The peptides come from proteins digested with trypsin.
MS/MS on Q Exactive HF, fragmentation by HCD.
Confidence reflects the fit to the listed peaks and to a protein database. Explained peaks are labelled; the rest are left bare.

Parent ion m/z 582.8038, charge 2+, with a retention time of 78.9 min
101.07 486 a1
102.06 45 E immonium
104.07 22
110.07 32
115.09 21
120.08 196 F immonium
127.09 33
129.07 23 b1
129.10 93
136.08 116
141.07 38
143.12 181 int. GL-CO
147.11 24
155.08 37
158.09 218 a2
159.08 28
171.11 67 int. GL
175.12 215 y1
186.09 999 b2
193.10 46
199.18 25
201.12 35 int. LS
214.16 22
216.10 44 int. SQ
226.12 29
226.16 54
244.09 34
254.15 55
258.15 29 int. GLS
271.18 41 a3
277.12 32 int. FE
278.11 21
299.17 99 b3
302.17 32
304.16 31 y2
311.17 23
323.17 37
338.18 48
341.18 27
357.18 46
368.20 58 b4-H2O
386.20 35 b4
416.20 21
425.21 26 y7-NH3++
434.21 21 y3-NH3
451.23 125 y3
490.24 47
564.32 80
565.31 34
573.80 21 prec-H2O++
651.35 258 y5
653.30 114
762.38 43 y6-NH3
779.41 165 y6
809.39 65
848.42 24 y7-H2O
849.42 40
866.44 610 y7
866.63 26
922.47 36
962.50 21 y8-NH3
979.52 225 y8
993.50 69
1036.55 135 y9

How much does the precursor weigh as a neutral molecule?
1163.593 Da. Working: subtract the proton mass 1.00728 from the m/z, then multiply by 2.

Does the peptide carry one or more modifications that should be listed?
Yes, modified as follows: carbamidomethylation on the N-terminus.

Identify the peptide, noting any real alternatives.
(+57.02)-AGLSQSLFER
How sure: fairly high, 90%

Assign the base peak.
Ion b2 is the peak at m/z 186.09: the first 2 residues (AG), charge 1+.